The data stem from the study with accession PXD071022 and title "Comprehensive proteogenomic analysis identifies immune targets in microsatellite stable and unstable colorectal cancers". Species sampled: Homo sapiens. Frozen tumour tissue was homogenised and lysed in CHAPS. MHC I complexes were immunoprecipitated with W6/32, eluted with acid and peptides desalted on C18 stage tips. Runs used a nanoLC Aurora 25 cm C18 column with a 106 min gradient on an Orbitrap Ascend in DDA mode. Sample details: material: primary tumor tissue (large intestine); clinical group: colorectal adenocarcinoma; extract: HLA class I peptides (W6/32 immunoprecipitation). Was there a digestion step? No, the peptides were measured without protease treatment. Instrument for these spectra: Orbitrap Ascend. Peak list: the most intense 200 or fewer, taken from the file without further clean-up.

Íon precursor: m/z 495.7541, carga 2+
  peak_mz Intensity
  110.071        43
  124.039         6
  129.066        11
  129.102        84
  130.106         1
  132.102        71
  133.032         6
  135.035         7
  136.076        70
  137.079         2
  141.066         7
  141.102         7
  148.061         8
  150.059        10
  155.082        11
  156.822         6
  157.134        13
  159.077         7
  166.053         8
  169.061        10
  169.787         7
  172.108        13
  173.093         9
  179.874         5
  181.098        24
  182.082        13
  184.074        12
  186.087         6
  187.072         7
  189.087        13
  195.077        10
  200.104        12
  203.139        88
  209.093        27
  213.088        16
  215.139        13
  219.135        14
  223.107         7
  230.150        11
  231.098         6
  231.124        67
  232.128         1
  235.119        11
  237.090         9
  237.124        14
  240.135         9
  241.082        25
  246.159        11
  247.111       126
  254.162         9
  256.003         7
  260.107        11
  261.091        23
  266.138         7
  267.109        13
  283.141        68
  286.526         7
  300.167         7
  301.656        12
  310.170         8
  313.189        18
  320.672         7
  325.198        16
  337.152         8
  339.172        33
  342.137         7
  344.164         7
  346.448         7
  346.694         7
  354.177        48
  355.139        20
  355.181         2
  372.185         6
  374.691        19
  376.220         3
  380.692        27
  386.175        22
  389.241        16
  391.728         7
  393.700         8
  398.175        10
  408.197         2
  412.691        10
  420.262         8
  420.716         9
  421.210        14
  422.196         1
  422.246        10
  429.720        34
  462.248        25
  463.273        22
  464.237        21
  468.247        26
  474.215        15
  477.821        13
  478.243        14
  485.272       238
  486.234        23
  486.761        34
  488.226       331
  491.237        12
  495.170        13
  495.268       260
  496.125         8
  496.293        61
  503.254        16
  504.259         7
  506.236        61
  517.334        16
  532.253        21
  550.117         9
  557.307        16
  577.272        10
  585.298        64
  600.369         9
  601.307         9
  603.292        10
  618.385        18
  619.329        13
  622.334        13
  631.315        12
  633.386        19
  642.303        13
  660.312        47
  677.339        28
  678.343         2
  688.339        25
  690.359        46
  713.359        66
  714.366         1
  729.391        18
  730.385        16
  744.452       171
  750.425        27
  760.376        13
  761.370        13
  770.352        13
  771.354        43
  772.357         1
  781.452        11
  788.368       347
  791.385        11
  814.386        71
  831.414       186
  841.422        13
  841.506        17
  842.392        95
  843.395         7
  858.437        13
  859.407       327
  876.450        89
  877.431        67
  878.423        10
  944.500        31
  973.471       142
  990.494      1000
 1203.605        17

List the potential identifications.
(pyro)-QEKHPGQAL (99%)

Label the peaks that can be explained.
132.102 [y1+], 203.139 [y2+], 485.272 [y5+], 622.334 [y6+], 750.425 [y7+], 241.082 [b2+], 506.236 [b4+], 603.292 [b5+], 660.312 [b6+], 788.368 [b7+], 859.407 [b8+], 313.189 [y3-H2O+], 468.247 [y5-NH3+], 488.226 [b4-H2O+], 642.303 [b6-H2O+], 770.352 [b7-H2O+], 386.175 [b7-NH3++], 213.088 [a2+], 478.243 [a4+], 760.376 [a7+], 831.414 [a8+], 283.141 [internal PGQ], 354.177 [internal PGQA], 110.071 [Imm-H], 355.181 [internal PGQA isotope]
Apparently also in the isolation window: REEAVQQM (2+), giving 150.059 [y1+], 486.234 [b4+], 585.298 [b5+], 713.359 [b6+], 841.422 [b7+]